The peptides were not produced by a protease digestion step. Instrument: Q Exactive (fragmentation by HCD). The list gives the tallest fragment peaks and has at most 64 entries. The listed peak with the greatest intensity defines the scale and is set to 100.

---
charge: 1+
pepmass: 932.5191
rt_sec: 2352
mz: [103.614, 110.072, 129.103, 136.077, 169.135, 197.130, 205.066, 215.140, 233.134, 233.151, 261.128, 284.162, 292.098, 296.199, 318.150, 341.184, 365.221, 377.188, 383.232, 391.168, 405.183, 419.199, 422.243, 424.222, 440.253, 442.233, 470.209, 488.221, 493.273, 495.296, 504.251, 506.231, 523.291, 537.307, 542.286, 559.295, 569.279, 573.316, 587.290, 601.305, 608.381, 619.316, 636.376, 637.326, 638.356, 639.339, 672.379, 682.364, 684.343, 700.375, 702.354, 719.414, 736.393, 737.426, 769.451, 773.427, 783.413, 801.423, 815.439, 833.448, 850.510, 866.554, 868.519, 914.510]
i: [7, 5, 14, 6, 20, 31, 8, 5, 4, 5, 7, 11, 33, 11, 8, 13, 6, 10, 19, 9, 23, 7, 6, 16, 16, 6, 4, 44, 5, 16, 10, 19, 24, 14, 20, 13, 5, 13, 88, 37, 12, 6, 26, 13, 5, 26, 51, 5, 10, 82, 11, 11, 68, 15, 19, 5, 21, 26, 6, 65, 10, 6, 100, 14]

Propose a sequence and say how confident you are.
VPVSGM(+15.99)ITI
Match confidence: confident

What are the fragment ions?
p-CH4SO at 868.519 | b6 at 587.290 | b7 at 700.375 | y7 at 736.393 | y8 at 833.448 | a7 at 672.379 | int PVSGM(+15.99) at 488.221 | int PVSGM(+15.99)I at 601.305 | int SGM(+15.99) at 292.098 | b2 at 197.130 | b8 at 801.423 | b7-CH4SO at 636.376 | b6-CH4SO at 523.291 | int SGM(+15.99)I at 405.183 | b8-H2O at 783.413 | a2 at 169.135 | b4 at 383.232 | y8-CH4SO at 769.451 | b5 at 440.253 | b8-CH4SO at 737.426 | p-H2O at 914.510 | y6 at 637.326 | int PVSG at 341.184 | a6 at 559.295 | int PVS at 284.162 | b3 at 296.199 | int VSGM(+15.99) at 391.168 | int GM(+15.99) at 205.066 | int GM(+15.99)I at 318.150 | int GM(+15.99)IT at 419.199 | int M(+15.99)I at 261.128 | b5-H2O at 422.243 | y8-H2O at 815.439 | y6-H2O at 619.316 | b4-H2O at 365.221 | b7-H2O at 682.364 | b6-H2O at 569.279 | a8 at 773.427 | y2 at 233.151 | y4 at 493.273 | y2-H2O at 215.140 | int M(+15.99)I-CO at 233.134